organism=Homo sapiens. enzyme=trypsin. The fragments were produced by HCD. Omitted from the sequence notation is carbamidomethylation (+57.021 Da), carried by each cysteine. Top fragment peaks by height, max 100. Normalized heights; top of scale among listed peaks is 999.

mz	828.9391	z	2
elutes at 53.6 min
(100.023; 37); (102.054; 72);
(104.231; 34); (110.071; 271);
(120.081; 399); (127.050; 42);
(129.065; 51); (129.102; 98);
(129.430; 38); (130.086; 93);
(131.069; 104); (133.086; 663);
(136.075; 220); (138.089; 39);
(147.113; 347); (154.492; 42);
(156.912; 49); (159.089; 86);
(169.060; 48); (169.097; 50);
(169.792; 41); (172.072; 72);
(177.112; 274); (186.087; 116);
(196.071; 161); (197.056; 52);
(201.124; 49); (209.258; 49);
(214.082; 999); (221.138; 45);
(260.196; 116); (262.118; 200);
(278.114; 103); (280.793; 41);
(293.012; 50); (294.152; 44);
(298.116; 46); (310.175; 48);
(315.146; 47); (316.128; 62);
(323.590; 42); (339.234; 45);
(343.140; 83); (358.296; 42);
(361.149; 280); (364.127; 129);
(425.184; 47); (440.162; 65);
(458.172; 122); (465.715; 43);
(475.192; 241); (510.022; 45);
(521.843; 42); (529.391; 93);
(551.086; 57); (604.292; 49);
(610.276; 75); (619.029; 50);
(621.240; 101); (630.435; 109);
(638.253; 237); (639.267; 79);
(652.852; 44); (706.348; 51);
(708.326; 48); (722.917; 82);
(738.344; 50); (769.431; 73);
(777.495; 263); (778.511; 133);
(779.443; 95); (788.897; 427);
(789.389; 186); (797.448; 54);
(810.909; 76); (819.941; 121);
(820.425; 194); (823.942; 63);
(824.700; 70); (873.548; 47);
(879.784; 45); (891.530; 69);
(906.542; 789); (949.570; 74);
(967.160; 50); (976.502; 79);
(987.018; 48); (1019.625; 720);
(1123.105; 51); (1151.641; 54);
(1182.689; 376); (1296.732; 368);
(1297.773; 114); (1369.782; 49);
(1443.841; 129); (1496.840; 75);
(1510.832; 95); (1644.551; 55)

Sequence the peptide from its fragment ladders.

A neutral mass of 1655.864 Da follows from the precursor at m/z 828.9391 with charge 2+.

y ladder as read from the C-terminus, with water plus a proton (19.018) as the base:
y1 147.113: +128.095 = K
y2 260.196: +113.083 = L/I
y(n) 630.435: +370.239 = a stretch of undetermined residues
y(n) 777.495: +147.060 = F
y(n) 906.542: +129.047 = E
y(n) 1019.625: +113.083 = L/I
y(n) 1182.689: +163.064 = Y
y(n) 1296.732: +114.043 = N
From the last y ion to the whole peptide (MH+): 360.14 = a stretch of undetermined residues

Start at 1.007 (a proton) and follow the b series from the N-terminus:
b(n) 214.082: +213.075 = a stretch of undetermined residues
b(n) 361.149: +147.067 = F
b(n) 475.192: +114.043 = N
b(n) 638.253: +163.061 = Y

Putting the steps together: [213.075 Da]FNYLEF[370.239 Da]LK. This is not a full sequence. Read L as L or I.

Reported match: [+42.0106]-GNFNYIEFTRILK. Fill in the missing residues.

[+42.0106]-GN weighs 213.075, for the gap of 213.075.
TRI weighs 370.233, for the gap of 370.239.
Peptide mass: 1655.867 Da (calculated).

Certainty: 0.99
What each peak is: imm. E 102.054, imm. F 120.081, y1-H2O+ 129.102, y1-NH3+ 130.086, imm. Y 136.075, y1+ 147.113, a2+ 186.087, b2-H2O+ 196.071, b2-NH3+ 197.056, b2+ 214.082, y2+ 260.196, int NF 262.118, int NY 278.114, b3-H2O+ 343.140, b3+ 361.149, int FNY 425.184, b4-NH3+ 458.172, b4+ 475.192, b5-NH3+ 621.240, y5+ 630.435, b5+ 638.253, y6+ 777.495, precursor-H2O++ 819.941, precursor-NH3++ 820.425, y7+ 906.542, y8+ 1019.625, y9+ 1182.689, y10+ 1296.732